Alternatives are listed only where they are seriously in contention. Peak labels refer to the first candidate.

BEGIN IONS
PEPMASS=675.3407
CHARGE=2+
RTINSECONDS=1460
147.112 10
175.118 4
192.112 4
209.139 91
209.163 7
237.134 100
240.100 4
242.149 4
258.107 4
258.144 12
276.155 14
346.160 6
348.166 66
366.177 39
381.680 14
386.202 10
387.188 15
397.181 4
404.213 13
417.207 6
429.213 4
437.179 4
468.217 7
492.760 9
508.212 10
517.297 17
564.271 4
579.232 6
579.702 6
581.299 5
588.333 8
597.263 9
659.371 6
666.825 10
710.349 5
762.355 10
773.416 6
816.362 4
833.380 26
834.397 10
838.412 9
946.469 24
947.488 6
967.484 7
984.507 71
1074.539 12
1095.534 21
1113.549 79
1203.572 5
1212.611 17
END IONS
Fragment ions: {"147.112": "y1 +K", "276.155": "y2 +E", "404.213": "y3 +Q", "517.297": "y4 +I", "588.333": "y5 +A", "659.371": "y6 +A", "773.416": "y7 +N", "984.507": "y9 +PN", "492.760": "y9++", "1113.549": "y10 +E", "1212.611": "y11 +V", "237.134": "b2 +HV", "366.177": "b3 +E", "346.160": "b6++ +PNN", "762.355": "b7 +A", "381.680": "b7++", "833.380": "b8 +A", "946.469": "b9 +I", "1074.539": "b10 +Q", "1203.572": "b11 +E", "258.144": "y2-H2O", "386.202": "y3-H2O", "387.188": "y3-NH3", "967.484": "y9-NH3", "1095.534": "y10-H2O", "348.166": "b3-H2O", "816.362": "b8-NH3", "209.139": "a2", "666.825": "precursor-NH3++", "242.149": "int. IQ", "258.107": "int. QE", "397.181": "int. PNNA", "468.217": "int. PNNAA", "581.299": "int. PNNAAI"}
Top hit: HVEPNNAAIQEK [0.99]
Modifications: none | Precursor error: -4.9 ppm | Matched intensity: 89% | Bonds covered: 10 of 11 | Neutral mass: 1348.667 Da | Order taken from the database: P4-N5

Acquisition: Source organism: Cricetulus griseus. Experimental condition: strain: CHO-K1 (monoclonal antibody producing); material: cells; medium: SFM-II; treatment: temperature shift to 31 °C. Protease for the digest: trypsin. Measured on Orbitrap Eclipse (HCD).